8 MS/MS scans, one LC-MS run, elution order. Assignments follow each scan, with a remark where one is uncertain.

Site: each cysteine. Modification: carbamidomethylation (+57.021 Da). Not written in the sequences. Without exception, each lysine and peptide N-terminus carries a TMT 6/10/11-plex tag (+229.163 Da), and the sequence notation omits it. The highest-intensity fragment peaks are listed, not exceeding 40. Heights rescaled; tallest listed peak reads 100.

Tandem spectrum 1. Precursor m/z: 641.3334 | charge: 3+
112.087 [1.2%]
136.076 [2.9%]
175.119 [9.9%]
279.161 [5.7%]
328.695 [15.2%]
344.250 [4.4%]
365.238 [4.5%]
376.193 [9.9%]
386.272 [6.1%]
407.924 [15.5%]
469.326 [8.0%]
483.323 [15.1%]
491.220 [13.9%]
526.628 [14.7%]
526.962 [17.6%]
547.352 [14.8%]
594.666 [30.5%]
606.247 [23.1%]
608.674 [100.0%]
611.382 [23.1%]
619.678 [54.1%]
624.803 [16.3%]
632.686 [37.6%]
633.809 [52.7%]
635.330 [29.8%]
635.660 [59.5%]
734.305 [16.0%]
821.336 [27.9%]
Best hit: RPGPGTLY(ph)DVPRER
Confidence: 85%
Also possible: RPGPGT(ph)LYDVPRER (confidence 5%)
Localization is not certain.
Assignments (best match): 608.67 -> parent-H3PO4+++ | 635.66 -> parent-NH3+++ | 633.81 -> b9++ | 635.33 -> parent-H2O+++ | 624.80 -> b9-H2O++ | 328.70 -> y5++ | 483.32 -> b2 | 175.12 -> y1 | 386.27 -> b1 | 279.16 -> y4++ | 136.08 -> imm. Y | 112.09 -> imm. R-NH3

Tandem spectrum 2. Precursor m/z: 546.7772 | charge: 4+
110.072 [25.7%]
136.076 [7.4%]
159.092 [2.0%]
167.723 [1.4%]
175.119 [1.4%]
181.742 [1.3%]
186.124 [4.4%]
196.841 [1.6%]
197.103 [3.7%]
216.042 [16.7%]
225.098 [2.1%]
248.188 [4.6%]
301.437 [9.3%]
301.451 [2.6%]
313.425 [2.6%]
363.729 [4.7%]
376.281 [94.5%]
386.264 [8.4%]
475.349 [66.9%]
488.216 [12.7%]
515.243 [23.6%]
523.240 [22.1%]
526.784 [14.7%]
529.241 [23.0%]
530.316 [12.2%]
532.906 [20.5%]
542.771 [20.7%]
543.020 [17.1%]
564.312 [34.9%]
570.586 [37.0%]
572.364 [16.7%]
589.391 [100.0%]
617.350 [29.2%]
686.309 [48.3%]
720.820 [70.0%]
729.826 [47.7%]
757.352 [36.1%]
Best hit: GVY(ph)QYHWQSHNVK
Confidence: 98%
Assignments: 589.39 -> y3 | 376.28 -> y1 | 720.82 -> b9-H2O++ | 475.35 -> y2 | 686.31 -> b8++ | 729.83 -> b9++ | 570.59 -> b11+++ | 757.35 -> b4 | 564.31 -> y7++ | 110.07 -> imm. H | 529.24 -> b6++ | 572.36 -> y3-NH3 | 216.04 -> imm. Y(ph) | 386.26 -> b2 | 136.08 -> imm. Y | 363.73 -> y4++ | 197.10 -> SH-CO internal | 225.10 -> SH internal | 159.09 -> imm. W

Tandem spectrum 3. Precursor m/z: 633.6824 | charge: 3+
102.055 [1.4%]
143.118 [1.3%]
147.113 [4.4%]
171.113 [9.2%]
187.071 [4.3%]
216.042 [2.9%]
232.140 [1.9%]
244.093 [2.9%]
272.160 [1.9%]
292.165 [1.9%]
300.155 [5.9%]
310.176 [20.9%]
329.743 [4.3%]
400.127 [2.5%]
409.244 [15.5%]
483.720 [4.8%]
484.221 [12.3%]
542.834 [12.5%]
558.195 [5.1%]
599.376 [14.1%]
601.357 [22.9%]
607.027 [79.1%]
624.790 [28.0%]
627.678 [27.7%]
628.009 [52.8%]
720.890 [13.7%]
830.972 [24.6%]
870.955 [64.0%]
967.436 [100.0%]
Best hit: AKPTGNGIY(ph)INGR
Confidence: 90%
Assignments: 628.01 -> parent-NH3+++ | 627.68 -> parent-H2O+++ | 599.38 -> b8++ | 720.89 -> b9++ | 542.83 -> b7++ | 329.74 -> b2++ | 216.04 -> imm. Y(ph) | 232.14 -> y2

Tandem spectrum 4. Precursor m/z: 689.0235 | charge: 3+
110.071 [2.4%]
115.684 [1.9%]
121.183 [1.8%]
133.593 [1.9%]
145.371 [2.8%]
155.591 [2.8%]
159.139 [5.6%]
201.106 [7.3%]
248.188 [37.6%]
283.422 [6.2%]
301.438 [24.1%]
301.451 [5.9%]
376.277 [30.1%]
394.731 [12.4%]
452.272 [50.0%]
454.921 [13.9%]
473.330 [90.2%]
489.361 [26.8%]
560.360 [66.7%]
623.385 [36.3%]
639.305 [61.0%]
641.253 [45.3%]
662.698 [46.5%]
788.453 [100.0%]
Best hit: KGSGDY(ph)MPMSPK
Confidence: 90%
Assignments: 788.45 -> y5 | 473.33 -> y2 | 560.36 -> y3 | 639.31 -> b7++ | 452.27 -> b5++ | 376.28 -> y1 | 394.73 -> y5++

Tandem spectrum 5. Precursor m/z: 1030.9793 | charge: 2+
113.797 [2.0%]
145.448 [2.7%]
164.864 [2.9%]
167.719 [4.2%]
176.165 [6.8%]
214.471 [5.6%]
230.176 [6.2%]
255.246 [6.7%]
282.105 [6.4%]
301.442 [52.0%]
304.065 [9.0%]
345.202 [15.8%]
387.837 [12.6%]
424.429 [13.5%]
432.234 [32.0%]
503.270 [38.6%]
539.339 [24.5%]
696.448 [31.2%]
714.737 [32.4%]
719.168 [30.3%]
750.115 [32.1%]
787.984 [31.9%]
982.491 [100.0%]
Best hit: DSAPY(ph)GEYGSWYK
Confidence: 40%
Also possible: DSAPYGEY(ph)GSWYK (confidence 40%); DSAPYGEYGS(ph)WYK (confidence 5%)
Localization is not certain.
Assignments (best match): 503.27 -> b3 | 432.23 -> b2 | 539.34 -> y2 | 345.20 -> b1

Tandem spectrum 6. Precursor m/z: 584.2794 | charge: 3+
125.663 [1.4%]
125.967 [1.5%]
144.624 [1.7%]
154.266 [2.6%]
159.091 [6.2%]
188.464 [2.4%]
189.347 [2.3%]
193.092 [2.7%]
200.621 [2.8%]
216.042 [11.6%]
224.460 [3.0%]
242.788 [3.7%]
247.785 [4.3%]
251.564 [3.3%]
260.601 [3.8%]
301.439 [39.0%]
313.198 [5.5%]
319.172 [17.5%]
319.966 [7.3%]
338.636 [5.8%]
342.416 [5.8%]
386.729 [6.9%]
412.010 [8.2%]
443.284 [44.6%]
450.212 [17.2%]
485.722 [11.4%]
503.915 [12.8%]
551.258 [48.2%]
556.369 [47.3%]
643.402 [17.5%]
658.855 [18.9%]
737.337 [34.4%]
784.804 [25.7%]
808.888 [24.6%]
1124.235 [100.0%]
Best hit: NVLSQY(ph)WTMGSR
Confidence: 95%
Assignments: 551.26 -> y5 | 556.37 -> b3 | 443.28 -> b2 | 737.34 -> y6 | 319.17 -> y3 | 643.40 -> b4 | 450.21 -> y4 | 216.04 -> imm. Y(ph) | 159.09 -> imm. W

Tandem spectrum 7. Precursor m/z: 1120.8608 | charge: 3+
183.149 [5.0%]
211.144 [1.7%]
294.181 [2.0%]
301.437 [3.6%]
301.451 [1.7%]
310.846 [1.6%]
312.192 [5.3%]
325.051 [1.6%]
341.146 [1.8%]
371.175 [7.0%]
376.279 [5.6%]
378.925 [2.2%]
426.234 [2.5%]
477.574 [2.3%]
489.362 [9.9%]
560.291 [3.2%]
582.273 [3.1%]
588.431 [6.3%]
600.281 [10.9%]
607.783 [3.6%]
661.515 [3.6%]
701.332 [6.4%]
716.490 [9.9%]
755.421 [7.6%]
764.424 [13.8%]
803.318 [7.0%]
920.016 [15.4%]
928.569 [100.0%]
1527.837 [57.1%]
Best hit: ASGDY(ph)DNDCTNPITPLCTQPDQVIK
Confidence: 90%
Assignments: 928.57 -> y6 | 1527.84 -> y11 | 920.02 -> y14++ | 764.42 -> y11++ | 600.28 -> PLCTQ internal | 716.49 -> y4 | 489.36 -> y2 | 755.42 -> y11-H2O++ | 803.32 -> b5 | 371.18 -> PLC internal | 588.43 -> y3 | 376.28 -> y1 | 312.19 -> PIT internal | 183.15 -> PI-CO internal | 560.29 -> b4 | 426.23 -> TNPI internal | 294.18 -> PIT-H2O internal | 341.15 -> QPD internal | 211.14 -> PI internal

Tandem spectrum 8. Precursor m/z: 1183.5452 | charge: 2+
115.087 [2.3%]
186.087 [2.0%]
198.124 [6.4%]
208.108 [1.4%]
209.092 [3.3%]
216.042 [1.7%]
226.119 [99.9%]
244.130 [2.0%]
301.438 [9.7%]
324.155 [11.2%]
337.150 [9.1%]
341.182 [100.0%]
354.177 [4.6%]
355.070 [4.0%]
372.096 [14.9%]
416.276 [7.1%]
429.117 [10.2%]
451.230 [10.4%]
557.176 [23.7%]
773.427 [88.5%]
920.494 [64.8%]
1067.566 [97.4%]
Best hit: SVLEDFFTATEGQY(ph)QPQP
Confidence: 65%
Also possible: SVLEDFFTAT(ph)EGQYQPQP (confidence 15%); SVLEDFFT(ph)ATEGQYQPQP (confidence 10%)
Localization is not certain.
Assignments (best match): 341.18 -> y3 | 226.12 -> y2-H2O | 1067.57 -> b7 | 773.43 -> b5 | 920.49 -> b6 | 557.18 -> GQY(ph)Q internal | 372.10 -> QY(ph) internal | 324.16 -> y3-NH3 | 451.23 -> y4-H2O | 429.12 -> GQY(ph) internal | 416.28 -> b2 | 354.18 -> QPQ internal | 186.09 -> GQ internal | 244.13 -> y2 | 216.04 -> imm. Y(ph)

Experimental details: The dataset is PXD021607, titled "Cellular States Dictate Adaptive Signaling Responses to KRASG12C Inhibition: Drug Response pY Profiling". Origin (species): Homo sapiens. Experimental condition: material: KRAS G12C lung cancer cell lines; genotype: KRAS G12C; extract: phosphotyrosine peptide enrichment (anti-pY-1000 and IMAC). The peptides come from proteins digested with trypsin. Recorded on Q Exactive.